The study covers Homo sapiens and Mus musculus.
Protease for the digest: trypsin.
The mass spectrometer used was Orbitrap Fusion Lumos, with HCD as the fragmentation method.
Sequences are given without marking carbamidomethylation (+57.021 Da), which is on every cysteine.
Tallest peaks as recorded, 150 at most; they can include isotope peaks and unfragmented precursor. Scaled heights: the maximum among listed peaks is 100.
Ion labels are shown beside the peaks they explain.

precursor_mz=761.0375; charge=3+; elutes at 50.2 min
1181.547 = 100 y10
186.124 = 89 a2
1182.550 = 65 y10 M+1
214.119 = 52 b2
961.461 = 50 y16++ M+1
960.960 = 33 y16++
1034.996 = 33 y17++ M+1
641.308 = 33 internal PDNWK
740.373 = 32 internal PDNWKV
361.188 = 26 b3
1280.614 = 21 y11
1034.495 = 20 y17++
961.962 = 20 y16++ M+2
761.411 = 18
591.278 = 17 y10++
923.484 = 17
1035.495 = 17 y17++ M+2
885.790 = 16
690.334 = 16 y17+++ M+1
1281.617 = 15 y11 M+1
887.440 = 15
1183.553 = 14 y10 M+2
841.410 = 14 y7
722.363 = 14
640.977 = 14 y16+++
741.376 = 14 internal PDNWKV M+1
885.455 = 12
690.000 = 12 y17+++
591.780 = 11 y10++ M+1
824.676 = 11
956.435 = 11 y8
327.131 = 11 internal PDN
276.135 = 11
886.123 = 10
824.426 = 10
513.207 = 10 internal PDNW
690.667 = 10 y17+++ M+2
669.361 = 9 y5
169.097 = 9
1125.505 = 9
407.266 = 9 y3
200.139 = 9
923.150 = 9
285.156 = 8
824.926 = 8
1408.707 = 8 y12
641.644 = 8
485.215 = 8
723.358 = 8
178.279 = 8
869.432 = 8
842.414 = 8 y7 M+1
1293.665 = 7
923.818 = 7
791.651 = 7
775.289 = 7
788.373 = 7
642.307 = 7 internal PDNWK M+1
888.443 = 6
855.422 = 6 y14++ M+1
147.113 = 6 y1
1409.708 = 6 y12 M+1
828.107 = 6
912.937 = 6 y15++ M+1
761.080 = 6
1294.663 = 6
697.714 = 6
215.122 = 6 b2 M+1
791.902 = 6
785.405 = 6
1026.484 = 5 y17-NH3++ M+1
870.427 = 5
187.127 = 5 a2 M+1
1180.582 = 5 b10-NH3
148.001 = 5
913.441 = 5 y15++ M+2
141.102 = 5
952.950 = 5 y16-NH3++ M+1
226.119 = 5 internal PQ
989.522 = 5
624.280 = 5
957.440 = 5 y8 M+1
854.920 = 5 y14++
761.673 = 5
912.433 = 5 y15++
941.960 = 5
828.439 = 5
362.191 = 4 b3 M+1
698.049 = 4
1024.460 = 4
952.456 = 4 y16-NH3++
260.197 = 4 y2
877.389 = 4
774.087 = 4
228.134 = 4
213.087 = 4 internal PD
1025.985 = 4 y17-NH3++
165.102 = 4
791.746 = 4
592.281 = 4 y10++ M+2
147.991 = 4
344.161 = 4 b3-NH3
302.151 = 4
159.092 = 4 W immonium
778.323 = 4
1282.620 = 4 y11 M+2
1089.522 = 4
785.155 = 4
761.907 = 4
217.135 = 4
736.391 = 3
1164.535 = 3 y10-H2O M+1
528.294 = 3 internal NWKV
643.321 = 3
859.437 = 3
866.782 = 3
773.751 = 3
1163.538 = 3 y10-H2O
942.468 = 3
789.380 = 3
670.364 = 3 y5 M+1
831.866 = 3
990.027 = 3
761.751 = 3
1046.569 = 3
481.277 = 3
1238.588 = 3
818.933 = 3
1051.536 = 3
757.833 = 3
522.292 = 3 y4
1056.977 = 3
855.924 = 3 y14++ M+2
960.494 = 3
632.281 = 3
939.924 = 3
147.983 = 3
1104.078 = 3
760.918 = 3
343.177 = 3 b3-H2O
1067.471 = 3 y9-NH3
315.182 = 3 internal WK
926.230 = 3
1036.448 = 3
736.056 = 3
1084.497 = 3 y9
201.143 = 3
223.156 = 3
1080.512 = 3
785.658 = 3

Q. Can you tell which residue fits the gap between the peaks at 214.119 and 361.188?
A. The difference is 147.069, which corresponds to phenylalanine (F), residue mass 147.068.

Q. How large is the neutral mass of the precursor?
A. First m/z − 1.00728, then × 3: 2280.091 Da.

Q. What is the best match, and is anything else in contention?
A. NVFPDNWKVPQDGDFDFLK [very high, 99%]